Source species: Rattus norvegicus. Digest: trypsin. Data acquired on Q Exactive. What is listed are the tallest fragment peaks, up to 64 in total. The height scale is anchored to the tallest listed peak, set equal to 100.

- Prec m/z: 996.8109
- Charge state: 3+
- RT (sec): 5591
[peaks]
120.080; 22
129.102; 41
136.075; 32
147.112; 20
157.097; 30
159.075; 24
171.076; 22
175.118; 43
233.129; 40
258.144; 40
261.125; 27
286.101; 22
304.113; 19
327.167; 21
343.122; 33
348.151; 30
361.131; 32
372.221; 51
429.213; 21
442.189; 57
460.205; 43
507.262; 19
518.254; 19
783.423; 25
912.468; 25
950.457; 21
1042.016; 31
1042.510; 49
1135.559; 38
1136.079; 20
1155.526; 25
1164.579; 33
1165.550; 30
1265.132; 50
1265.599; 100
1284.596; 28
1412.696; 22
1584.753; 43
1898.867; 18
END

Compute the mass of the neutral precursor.
2987.411 Da, obtained as 3 × (m/z − 1.00728).

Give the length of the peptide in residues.
Number of residues: 27.

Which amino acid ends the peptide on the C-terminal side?
R (arginine).

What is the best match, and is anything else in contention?
VGTSDPYSVALSNIGDKENEEYLNFAR
Estimated probability: 0.99

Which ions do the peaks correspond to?
120.080: F immonium
129.102: a2
136.075: Y immonium
157.097: b2
159.075: internal GT
175.118: y1
233.129: internal PY-CO
258.144: b3
261.125: internal PY
304.113: internal TSD
327.167: b4-H2O
442.189: b5-H2O
460.205: b5
507.262: y4
783.423: y6
912.468: y7
1042.016: y18^2+
1042.510: y18^2+ isotope
1155.526: y9
1265.132: y22^2+
1284.596: y10
1412.696: y11
1584.753: y13
1898.867: y16

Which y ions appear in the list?
y1, y4, y6, y7, y9, y10, y11, y13, y16, y18 and y22.